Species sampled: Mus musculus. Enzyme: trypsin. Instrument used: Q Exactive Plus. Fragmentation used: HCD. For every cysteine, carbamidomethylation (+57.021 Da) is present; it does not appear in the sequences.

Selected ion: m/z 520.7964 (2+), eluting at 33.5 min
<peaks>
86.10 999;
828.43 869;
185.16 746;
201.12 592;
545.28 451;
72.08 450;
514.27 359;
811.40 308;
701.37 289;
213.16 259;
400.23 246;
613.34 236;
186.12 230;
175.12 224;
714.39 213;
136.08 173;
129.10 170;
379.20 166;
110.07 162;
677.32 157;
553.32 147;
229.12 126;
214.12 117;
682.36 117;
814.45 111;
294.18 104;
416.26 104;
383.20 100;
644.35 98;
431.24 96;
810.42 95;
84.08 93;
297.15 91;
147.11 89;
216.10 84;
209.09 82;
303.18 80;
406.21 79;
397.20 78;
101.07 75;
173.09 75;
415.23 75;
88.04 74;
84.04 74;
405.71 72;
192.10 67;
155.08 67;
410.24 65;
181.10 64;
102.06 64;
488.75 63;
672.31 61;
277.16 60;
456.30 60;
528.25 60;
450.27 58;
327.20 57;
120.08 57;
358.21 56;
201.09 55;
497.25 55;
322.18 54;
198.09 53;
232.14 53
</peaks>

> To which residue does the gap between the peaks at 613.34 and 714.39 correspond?
A gap of 101.05 fits threonine (T), residue mass 101.05.

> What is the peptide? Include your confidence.
1. LVNTVNPGAR (prob. 0.99)

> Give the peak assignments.
y1 at 175.12; y3 at 303.18; y4 at 400.23; y5 at 514.27; y6 at 613.34; y7 at 714.39; y8 at 828.43; b2 at 213.16; b3 at 327.20; y4-17 at 383.20; y5-17 at 497.25; y8-18 at 810.42; y8-17 at 811.40; y8-18^2+ at 405.71; y8-17^2+ at 406.21; b4-18 at 410.24; a2 at 185.16; int(PG) at 155.08; int(VN-28) at 186.12; int(NT-18) at 198.09; int(TV) at 201.12; int(VN) at 214.12; int(NT) at 216.10; Imm-V at 72.08; Imm-L/I at 86.10